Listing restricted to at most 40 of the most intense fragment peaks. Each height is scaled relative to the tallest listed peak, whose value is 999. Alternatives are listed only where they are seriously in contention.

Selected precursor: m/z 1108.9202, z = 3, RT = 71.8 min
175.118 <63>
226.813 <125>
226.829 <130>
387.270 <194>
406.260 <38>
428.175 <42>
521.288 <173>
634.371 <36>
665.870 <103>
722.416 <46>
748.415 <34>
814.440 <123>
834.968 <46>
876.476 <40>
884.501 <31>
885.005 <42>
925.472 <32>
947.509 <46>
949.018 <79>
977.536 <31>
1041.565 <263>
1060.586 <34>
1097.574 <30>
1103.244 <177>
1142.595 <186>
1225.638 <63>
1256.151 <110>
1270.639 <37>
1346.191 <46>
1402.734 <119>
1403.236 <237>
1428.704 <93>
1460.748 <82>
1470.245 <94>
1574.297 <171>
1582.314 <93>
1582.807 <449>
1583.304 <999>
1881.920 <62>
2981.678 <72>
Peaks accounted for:
y1 175.118
y3 387.270
y7 814.440
y9 1041.565
y12 1270.639
y14 1428.704
y18 1881.920
y25^2 1346.191
y26^2 1402.734
b1 406.260
b2 521.288
b3 634.371
b4 748.415
b5 876.476
b6 947.509
b7 1060.586
b9^2 665.870
b10^2 722.416
b12^2 834.968
b13^2 884.501
b14^2 949.018
b15^2 977.536
b19^2 1142.595
b21^2 1256.151
y8-NH3 925.472
b24-H2O^2 1403.236
b25-H2O^2 1460.748
precursor-NH3^3 1103.244
internal PSQD 428.175
b13^2 isotope 885.005
Top candidate: [TMTpro]-TDINQALNRLPQVEGTGGDVQPSQDLVR (0.99)
Mass error: -0.2 ppm
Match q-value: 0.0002
Observed mass: 3323.739 Da
Stretches of unproven order: N8-R9, P11-Q12, G17-D19, V20-Q21, P22-D25, L26-V27

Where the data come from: The sample was digested using trypsin. MS instrument: Orbitrap Fusion Lumos.